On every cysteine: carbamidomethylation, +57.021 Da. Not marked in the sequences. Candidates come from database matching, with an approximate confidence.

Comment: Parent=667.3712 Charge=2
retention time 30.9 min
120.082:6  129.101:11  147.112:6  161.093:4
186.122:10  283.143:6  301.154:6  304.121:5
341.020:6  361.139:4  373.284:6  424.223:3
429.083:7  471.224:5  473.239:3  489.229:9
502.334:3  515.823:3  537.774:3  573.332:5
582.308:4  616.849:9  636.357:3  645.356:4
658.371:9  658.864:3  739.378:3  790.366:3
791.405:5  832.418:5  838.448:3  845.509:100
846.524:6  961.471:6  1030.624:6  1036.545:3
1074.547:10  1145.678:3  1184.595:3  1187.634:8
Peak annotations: 120.082 [Imm-F]; 129.101 [y1-H2O]; 147.112 [y1]; 161.093 [a2]; 186.122 [internal GK]; 361.139 [b4]; 373.284 [y3]; 471.224 [b5-H2O]; 473.239 [internal PFVE]; 489.229 [b5]; 515.823 [y9++]; 537.774 [b10++]; 573.332 [y10++]; 616.849 [y11++]; 658.371 [precursor-H2O++]; 658.864 [precursor-NH3++]; 832.418 [b8]; 845.509 [y7]; 961.471 [b9]; 1030.624 [y9]; 1074.547 [b10]; 1145.678 [y10]; 1187.634 [b11]
Proposed peptides:
#1 TSDGKPFVELLK - 0.99
Modified residues: none
Chemical formula: C61H100N14O19
Theoretical neutral mass: 1332.7289 Da
Intensity explained: 76%
Bond coverage: 9 of 11
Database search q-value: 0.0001
Residues whose order the peaks leave open: P6-V8

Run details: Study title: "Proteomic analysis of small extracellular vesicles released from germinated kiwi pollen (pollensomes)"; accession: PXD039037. Sample origin: Actinidia chinensis. The sample: material: extracellular vesicles from pollen; treatment: germinated pollen; medium: germination medium (10% sucrose, boric acid, calcium nitrate). The protein sample was treated with trypsin for digestion. Which instrument? TripleTOF 6600.